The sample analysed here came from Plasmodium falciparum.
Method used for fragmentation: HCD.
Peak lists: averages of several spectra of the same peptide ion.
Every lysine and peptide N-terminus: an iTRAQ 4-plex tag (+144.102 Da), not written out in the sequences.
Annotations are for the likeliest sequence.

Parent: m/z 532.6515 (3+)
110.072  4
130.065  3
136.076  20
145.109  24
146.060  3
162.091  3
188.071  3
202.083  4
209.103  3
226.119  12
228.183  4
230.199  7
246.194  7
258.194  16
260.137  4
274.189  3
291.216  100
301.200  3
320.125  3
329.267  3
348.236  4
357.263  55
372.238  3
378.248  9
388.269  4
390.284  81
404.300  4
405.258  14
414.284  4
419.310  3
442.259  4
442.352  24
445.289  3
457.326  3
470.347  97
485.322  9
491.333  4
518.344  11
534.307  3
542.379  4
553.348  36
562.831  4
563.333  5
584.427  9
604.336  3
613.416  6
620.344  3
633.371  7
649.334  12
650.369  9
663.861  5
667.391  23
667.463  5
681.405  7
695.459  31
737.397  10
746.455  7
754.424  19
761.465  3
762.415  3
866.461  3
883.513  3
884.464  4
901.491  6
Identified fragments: 291.216 is y1 +K | 390.284 is y2 +V | 553.348 is y3 +Y | 667.391 is y4 +N | 754.424 is y5 +S | 901.491 is y6 +F | 620.344 is y9^2 +LPQ | 258.194 is b1 +I | 357.263 is b2 +V | 470.347 is b3 +L | 695.459 is b5 +PQ | 274.189 is y1-NH3 | 650.369 is y4-NH3 | 737.397 is y5-NH3 | 884.464 is y6-NH3 | 230.199 is a1 | 329.267 is a2 | 442.352 is a3 | 667.463 is a5 | 202.083 is SN internal | 226.119 is PQ internal | 136.076 is imm(Y) | 145.109 is whole tag
Best candidate: IVLPQFSNYVK (99%)
Mods: only the fixed ones; Chemical formula: C71[13C]6H122N16[15N]2O18; Explained intensity: 75%; Backbone bonds with an ion: 9 of 10